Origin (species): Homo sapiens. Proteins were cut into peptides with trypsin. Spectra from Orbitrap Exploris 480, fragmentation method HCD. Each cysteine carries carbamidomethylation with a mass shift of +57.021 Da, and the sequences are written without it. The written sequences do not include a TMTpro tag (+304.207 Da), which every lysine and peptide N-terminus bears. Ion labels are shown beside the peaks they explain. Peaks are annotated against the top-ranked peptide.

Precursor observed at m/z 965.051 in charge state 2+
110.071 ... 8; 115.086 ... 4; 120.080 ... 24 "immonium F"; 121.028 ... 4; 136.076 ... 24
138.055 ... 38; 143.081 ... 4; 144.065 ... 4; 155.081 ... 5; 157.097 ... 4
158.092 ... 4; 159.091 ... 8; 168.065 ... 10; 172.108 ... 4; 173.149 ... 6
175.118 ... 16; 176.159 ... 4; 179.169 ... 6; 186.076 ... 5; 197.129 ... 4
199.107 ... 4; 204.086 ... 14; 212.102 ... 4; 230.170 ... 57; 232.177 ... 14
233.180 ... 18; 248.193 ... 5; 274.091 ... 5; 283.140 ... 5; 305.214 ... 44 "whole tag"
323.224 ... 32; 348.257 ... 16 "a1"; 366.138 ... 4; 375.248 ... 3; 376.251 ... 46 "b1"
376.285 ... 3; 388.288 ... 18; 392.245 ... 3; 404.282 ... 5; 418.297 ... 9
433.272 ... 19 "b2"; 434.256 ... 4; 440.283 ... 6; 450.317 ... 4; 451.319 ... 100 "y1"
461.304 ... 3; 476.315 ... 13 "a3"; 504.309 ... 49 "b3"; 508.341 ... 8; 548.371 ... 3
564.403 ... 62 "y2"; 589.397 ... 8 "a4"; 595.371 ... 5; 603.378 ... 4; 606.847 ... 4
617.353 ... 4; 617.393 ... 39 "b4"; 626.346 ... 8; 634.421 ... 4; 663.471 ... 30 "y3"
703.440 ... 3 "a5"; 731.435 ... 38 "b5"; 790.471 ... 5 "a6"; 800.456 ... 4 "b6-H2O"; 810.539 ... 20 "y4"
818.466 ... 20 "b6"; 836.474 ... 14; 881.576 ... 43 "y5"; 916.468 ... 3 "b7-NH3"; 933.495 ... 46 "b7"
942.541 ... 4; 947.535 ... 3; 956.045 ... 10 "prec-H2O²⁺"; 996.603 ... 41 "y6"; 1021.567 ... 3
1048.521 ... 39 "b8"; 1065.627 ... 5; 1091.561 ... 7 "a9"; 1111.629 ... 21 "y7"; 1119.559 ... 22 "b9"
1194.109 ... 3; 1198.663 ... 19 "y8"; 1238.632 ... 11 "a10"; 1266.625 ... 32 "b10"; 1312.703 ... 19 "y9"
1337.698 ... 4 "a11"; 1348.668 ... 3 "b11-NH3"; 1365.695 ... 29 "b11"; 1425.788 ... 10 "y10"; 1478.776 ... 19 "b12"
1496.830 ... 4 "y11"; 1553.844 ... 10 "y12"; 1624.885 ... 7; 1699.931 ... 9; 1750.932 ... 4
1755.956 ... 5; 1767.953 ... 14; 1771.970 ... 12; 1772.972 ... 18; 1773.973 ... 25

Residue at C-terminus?
The residue is lysine (K).

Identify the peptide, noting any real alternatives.
AGALNSN[+0.9840]DAFVLK
Match confidence: confident, 99%
Lower-ranked matches: nothing close

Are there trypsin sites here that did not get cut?
None were missed.

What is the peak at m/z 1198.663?
The peak at m/z 1198.663 belongs to y8, i.e. the last 8 residues (SNDAFVLK), charge 1+.

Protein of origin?
Gelsolin (GSN, P06396), residues 585 to 597 (not unique: other genes encoding it, 1).